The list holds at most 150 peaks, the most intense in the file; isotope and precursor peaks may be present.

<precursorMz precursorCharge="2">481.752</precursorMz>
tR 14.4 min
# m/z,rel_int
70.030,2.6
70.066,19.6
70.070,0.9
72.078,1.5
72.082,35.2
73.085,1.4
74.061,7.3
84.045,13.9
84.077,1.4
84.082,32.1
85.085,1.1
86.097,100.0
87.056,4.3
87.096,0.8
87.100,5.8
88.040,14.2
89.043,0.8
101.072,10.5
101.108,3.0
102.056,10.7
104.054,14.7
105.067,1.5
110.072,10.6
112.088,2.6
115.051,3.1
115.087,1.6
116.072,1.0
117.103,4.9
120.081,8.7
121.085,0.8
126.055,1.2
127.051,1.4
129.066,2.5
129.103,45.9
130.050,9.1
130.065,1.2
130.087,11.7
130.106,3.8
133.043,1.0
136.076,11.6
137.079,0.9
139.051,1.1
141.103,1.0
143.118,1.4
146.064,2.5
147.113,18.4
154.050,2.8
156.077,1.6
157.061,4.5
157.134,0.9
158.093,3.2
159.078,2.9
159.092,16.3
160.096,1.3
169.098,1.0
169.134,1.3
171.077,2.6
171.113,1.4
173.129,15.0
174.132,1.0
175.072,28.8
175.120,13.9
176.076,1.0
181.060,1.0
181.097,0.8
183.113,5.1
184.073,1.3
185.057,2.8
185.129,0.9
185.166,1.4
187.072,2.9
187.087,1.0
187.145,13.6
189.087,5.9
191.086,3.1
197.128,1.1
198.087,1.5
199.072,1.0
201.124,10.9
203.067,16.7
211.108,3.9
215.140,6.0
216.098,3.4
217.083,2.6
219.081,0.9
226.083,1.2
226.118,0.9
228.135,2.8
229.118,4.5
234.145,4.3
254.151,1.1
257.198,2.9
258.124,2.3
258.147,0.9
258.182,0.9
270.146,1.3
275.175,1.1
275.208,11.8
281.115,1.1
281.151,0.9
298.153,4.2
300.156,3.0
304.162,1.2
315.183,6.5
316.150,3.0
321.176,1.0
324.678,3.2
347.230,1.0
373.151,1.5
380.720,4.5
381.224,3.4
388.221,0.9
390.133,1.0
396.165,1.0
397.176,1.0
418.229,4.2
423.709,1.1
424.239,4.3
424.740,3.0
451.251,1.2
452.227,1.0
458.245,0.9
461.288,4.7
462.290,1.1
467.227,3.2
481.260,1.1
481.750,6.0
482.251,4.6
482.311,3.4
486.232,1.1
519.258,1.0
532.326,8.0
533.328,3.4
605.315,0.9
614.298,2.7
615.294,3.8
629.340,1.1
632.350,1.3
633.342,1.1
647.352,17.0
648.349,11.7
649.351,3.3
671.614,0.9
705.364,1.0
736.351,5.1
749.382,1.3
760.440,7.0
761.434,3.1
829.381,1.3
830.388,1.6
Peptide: DSLDAWKK (0.99)
Modifications: none
Calculated monoisotopic mass: 961.4869 Da
Matched intensity: 50%
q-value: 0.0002
Protein match: DnaJ heat shock protein family (Hsp40) member C13 (Dnajc13, D4AFX7)
Taxon: Mus musculus
Interpreted peaks: 86.10 [L/I immonium]; 129.10 [y1-H2O]; 84.08 [K-NH3 immonium]; 175.07 [a2]; 147.11 [y1]; 647.35 [y5]; 203.07 [b2]; 159.09 [W immonium]; 88.04 [a1]; 275.21 [y2]; 130.09 [y1-NH3]; 648.35 [y5 iso1]; 532.33 [y4]; 760.44 [y6]; 481.75 [precursor++]; 87.10 [L/I immonium iso1]; 461.29 [y3]; 482.25 [precursor++ iso1]; 380.72 [y6++]; 424.24 [y7++]; 381.22 [y6++ iso1]; 533.33 [y4 iso1]; 649.35 [y5 iso2]; 316.15 [b3]; 101.11 [K immonium]; 424.74 [y7++ iso1]; 300.16 [int LDA]; 257.20 [y2-H2O]; 185.06 [b2-H2O]; 373.15 [int DAW]; 160.10 [W immonium iso1]; 629.34 [y5-H2O]; 85.09 [K-NH3 immonium iso1]; 462.29 [y3 iso1]; 486.23 [int LDAW]; 176.08 [a2 iso1]; 258.18 [y2-NH3]; 89.04 [a1 iso1]

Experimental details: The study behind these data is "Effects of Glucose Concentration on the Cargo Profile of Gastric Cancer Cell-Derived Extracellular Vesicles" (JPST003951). Derived from Mus musculus. Conditions of this sample: strain: GAN-KP gastric cancer cells; material: extracellular vesicles from conditioned medium. Proteins were digested with trypsin. Spectra were acquired on Q Exactive.